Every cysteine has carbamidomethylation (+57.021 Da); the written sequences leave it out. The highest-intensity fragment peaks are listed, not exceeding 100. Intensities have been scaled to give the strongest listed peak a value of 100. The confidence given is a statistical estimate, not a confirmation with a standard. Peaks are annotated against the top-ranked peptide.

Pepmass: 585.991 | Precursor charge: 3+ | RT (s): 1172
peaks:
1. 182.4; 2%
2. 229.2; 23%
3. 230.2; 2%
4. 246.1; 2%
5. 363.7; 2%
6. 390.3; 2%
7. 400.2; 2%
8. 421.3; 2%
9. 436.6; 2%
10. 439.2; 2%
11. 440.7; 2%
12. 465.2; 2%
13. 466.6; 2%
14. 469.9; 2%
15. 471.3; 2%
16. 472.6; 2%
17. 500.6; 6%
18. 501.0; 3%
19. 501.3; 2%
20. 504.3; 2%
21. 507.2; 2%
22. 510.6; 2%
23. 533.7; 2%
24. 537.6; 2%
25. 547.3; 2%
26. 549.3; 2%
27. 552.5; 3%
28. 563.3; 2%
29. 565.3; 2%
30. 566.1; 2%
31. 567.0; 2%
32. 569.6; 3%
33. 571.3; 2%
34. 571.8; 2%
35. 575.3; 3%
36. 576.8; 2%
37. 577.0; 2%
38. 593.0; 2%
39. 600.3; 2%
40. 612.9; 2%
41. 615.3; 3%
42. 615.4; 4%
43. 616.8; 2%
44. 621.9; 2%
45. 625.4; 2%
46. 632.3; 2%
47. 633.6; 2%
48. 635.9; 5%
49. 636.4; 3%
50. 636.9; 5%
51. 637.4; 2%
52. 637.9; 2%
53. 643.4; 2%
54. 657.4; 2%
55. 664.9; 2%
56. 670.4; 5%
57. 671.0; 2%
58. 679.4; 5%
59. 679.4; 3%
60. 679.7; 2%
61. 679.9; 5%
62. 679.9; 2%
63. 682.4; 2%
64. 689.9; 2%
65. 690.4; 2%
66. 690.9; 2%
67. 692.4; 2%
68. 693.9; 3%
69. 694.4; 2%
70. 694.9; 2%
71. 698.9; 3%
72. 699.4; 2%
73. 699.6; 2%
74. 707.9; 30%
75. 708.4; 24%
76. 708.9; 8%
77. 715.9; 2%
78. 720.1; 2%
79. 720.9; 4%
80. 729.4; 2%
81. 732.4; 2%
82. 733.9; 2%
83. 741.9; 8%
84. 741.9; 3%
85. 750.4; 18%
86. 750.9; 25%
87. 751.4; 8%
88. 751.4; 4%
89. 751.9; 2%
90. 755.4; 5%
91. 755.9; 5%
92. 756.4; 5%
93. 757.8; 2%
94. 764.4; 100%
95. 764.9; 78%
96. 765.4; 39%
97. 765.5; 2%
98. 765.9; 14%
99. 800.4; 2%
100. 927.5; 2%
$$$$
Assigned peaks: y2+ = 229.2 | b5+ = 615.4 | b13++ = 679.4 | b14++ = 707.9 | b15++ = 764.4
First choice: RTLEDGKKEAAASGLPL
Certainty: 99%
Mods: none
Formula: C75H130N22O26
Calculated monoisotopic mass: 1754.9527 Da
Intensity explained: 27%
Bond coverage: 4 of 16
Species: Homo sapiens
Neutral mass: 1754.951 Da

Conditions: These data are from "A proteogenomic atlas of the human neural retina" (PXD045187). Organism: Homo sapiens. Sample details: material: neural retina; clinical group: healthy (no visual impairment). Enzyme used for proteolysis: chymotrypsin. Tandem mass spectra were obtained on timsTOF Pro 2. Fragment m/z values are accurate only to about 0.5.